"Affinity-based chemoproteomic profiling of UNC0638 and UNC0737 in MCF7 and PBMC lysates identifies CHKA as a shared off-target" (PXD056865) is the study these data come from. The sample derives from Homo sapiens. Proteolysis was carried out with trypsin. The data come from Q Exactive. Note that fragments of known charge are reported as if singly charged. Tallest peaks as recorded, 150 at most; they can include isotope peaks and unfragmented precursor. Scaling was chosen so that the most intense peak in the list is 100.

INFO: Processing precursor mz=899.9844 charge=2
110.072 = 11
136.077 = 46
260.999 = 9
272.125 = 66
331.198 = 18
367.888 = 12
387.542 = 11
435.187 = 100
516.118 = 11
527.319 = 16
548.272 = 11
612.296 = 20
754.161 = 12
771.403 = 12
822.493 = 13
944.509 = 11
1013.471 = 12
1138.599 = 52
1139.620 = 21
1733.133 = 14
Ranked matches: {"[+43.0058]-DLYLIPLSAQDPVPSK": 0.35, "anything else": 0.65}
Observed mass: 1797.954 Da
Peak identities: 331.198 [y(3)] | 527.319 [y(5)] | 272.125 [b(2)] | 435.187 [b(3)] | 548.272 [b(4)] | 1139.620 [b(10)-H2O] | 612.296 [PLSAQD internal] | 136.077 [imm Y]